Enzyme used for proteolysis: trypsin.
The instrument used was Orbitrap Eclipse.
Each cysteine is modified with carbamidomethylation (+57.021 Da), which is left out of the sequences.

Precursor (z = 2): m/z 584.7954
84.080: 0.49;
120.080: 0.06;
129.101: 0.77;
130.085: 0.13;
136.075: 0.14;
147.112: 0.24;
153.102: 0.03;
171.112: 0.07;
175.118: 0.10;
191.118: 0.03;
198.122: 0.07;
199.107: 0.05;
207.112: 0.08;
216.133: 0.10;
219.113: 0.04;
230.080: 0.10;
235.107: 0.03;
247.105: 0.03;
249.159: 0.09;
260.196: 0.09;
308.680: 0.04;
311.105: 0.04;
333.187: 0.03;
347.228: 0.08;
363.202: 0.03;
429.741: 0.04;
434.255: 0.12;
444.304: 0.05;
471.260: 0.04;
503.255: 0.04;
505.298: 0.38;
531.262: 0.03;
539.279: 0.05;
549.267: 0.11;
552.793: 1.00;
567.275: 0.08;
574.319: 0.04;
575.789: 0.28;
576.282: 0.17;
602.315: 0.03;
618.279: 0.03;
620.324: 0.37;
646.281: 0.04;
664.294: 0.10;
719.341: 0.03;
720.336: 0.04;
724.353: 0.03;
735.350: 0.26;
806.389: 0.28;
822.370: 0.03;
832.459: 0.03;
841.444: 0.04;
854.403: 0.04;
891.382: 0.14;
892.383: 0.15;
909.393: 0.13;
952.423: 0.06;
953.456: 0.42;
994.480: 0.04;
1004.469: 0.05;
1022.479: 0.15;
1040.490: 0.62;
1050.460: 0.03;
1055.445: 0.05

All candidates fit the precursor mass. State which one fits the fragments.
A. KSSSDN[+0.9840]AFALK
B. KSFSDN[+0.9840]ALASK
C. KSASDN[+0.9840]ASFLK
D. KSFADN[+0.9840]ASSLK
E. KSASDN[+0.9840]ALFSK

The answer is D. For the b and y ions, the match counts are 7 for A, 7 for B, 7 for C, 17 for D and 5 for E.

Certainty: secure, 99%
Assigned peaks: 129.101: y1-H2O, 1040.490: y10, 84.080: immonium K-NH3, 953.456: y9, 505.298: y5, 620.324: y6, 806.389: y8, 575.789: precursor-H2O^2+, 735.350: y7, 147.112: y1, 576.282: precursor-NH3^2+, 892.383: b9-H2O isotope, 1022.479: b10, 891.382: b9-H2O, 130.085: y1-NH3, 909.393: b9, 434.255: y4, 549.267: b5, 216.133: b2, 664.294: b6, 260.196: y2, 347.228: y3, 207.112: SF-CO internal, 198.122: b2-H2O, 120.080: immonium F, 199.107: b2-NH3, 1004.469: b10-H2O, 646.281: b6-H2O, 994.480: a10, 219.113: FA internal, 363.202: b3, 822.370: b8, 531.262: b5-H2O, 191.118: FA-CO internal, 602.315: y6-H2O, 235.107: SF internal